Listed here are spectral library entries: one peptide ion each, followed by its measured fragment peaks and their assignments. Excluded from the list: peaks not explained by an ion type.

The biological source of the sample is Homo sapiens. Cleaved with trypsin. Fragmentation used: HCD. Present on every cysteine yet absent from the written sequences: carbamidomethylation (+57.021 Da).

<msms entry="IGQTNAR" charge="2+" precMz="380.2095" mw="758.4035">
<mzs>143.119 171.114 175.119 186.088 246.157 360.201 400.223 461.248 572.288 589.309 628.319 629.309 646.329</mzs>
<intensities>65 225 59 33 55 53 30 370 33 305 49 175 999</intensities>
<assignment>"a2" "b2" "y1" "internal GQ" "y2" "y3" "b4" "y4" "y5-NH3" "y5" "y6-H2O" "y6-NH3" "y6"</assignment>
</msms>
Est. probability: 99%

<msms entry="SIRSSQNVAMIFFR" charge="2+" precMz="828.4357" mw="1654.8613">
<mzs>120.083 147.079 157.064 175.075 175.122 214.122 216.102 243.114 285.124 303.135 322.193 417.180 469.265 582.351 713.393 784.432 883.503 997.547 1108.579 1125.608 1299.675</mzs>
<intensities>59 32 31 34 93 31 34 66 47 39 70 131 197 182 280 999 190 327 38 34 179</intensities>
<assignment>"imm(F)" "internal SS-CO" "internal SS-H2O" "internal SS" "y1" "internal NV" "internal SQ" "internal QN" "internal SSQ-H2O" "internal SSQ" "y2" "internal SSQN" "y3" "y4" "y5" "y6" "y7" "y8" "y9-NH3" "y9" "y11"</assignment>
</msms>
Est. probability: 99%

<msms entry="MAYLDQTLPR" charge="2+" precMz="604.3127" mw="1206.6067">
<mzs>104.053 136.076 175.090 175.119 183.150 187.144 203.085 207.113 211.144 215.139 235.108 249.160 272.172 277.155 366.148 385.256 392.182 486.304 503.272 614.363 712.364 729.390 842.474 1005.538 1076.575</mzs>
<intensities>209 761 410 92 138 147 475 61 75 105 65 203 332 83 374 134 63 190 52 369 49 999 725 586 235</intensities>
<assignment>"imm(M)" "imm(Y)" "a2" "y1" "internal LP-CO" "internal TL-CO" "b2" "internal AY-CO" "internal LP" "internal TL" "internal AY" "internal YL-CO" "y2" "internal YL" "b3" "y3" "internal YLD" "y4" "y8++" "y5" "y6-NH3" "y6" "y7" "y8" "y9"</assignment>
</msms>
Est. probability: 99%